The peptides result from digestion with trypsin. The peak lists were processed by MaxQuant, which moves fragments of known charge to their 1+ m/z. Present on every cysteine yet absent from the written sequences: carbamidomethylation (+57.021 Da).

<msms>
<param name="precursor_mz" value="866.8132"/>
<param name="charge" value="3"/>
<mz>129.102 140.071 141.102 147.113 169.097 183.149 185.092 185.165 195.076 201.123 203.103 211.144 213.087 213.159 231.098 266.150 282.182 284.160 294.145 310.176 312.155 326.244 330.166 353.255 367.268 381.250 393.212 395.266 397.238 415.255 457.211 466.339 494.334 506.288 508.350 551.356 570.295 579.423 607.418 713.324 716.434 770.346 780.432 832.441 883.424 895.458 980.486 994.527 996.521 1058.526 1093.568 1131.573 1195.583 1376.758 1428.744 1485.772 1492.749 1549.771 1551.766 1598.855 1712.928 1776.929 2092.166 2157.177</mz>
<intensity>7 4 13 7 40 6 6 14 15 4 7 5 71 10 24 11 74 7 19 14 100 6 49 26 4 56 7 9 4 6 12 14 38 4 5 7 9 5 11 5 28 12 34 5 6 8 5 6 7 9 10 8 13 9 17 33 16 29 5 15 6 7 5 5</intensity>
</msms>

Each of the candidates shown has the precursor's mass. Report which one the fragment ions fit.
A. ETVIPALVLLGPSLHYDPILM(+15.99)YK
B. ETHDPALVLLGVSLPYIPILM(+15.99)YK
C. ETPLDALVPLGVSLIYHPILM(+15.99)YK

Candidate A.

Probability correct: 99%
Peaks accounted for:
- b3-H2O, 312.155
- int(IPA), 282.182
- b2-H2O, 213.087
- int(VIPA), 381.250
- b3, 330.166
- int(PALVL), 494.334
- y6, 780.432
- y13-CH4SO, 1485.772
- y13, 1549.771
- y6-CH4SO, 716.434
- b2, 231.098
- y12-CH4SO, 1428.744
- y12, 1492.749
- y14-CH4SO, 1598.855
- y2, 310.176
- y9, 1195.583
- y3, 457.211
- int(PALVLL), 607.418
- y4, 570.295
- y8, 1058.526
- int(IPAL), 395.266
- y7, 895.458
- y3-CH4SO, 393.212
- y1-H2O, 129.102
- y1, 147.113
- a2, 203.103
- y8-CH4SO, 994.527
- int(LVL), 326.244
- int(PSLHYD), 713.324